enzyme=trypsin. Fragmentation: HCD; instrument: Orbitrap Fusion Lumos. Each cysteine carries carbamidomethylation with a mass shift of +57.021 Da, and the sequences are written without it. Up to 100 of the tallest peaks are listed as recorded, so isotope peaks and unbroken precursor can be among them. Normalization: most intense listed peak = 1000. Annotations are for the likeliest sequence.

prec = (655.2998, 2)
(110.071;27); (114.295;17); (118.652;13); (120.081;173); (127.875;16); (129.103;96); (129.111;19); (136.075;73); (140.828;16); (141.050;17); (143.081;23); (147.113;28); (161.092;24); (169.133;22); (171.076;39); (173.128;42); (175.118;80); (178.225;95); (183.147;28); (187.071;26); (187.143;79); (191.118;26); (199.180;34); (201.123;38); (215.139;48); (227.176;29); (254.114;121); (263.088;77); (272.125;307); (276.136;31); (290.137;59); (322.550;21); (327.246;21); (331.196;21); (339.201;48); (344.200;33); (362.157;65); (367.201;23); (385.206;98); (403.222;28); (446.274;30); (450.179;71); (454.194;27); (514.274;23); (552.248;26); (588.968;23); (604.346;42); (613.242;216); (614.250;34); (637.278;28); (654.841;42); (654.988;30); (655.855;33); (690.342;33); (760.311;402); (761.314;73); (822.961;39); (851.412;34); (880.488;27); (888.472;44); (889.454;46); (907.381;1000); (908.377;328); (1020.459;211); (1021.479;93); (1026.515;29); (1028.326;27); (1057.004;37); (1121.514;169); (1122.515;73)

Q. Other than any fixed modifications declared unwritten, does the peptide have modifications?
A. None to report.

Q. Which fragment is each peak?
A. F immonium at 120.081, Y immonium at 136.075, a2 at 161.092, b2-18 at 171.076, y1 at 175.118, internal-TI-28 at 187.143, internal-TI at 215.139, b3-18 at 272.125, b3 at 290.137, b4-18 at 385.206, b4 at 403.222, y3 at 450.179, y6^2+ at 454.194, y4 at 613.242, y4 isotope at 614.250, y5 at 760.311, y5 isotope at 761.314, y6 at 907.381, y6 isotope at 908.377, b8 at 1020.459, y8 at 1121.514, y8 isotope at 1122.515

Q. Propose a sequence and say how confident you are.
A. STTIFFYCDR (secure)

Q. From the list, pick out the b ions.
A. b3, b4 and b8.

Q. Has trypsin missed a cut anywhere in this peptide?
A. It has none.